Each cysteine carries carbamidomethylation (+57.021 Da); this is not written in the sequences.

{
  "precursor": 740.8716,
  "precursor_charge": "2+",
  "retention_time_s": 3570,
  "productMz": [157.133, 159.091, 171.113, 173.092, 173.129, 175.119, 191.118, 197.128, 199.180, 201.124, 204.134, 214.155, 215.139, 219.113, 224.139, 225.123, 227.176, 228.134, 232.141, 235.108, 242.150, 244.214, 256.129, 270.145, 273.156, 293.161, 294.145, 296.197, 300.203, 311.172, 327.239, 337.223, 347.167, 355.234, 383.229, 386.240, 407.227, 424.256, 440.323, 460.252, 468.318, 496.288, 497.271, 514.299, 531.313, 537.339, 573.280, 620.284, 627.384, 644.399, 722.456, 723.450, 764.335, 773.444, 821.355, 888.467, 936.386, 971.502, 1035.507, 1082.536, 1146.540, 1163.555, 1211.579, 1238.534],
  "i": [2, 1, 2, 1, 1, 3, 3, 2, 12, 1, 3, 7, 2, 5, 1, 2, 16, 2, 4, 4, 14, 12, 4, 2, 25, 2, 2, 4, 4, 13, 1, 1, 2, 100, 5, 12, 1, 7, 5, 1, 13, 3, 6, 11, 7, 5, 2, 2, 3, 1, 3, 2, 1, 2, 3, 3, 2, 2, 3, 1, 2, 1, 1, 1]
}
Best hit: FAVQM(ox)DELPSSLK
Confidence in the match: 90%
Lower-ranked matches: nothing close
Modified residues: oxidation on M5 | Monoisotopic mass: 1479.7279 Da | Error: +0.5 ppm | Intensity explained: 8% | Source protein: RNA helicase (EHI_151600, C4LSK1) | Observed mass: 1479.729 Da | Order not fixed by the main ion series: F1-A2, P9-K13
Fragment matches:
- a2+, 191.118
- b2+, 219.113
- y5+, 531.313
- y10-H2O++, 573.280
- y6+, 644.399
- y7+, 773.444
- y8+, 888.467
- y9-CH4SO+, 971.502
- y9+, 1035.507
- y10-NH3+, 1146.540
- y10+, 1163.555

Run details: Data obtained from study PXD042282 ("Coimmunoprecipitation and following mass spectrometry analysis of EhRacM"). The sample was prepared from Entamoeba histolytica HM-1:IMSS. Experimental condition: strain: HM-1:IMSS; material: trophozoites; genotype: empty vector (pEhEx-HA mock); treatment: DSP crosslinking; medium: BIS medium; extract: anti-HA co-immunoprecipitation eluate. The peptides result from digestion with trypsin. The mass spectrometer used for acquisition was Orbitrap Fusion Lumos.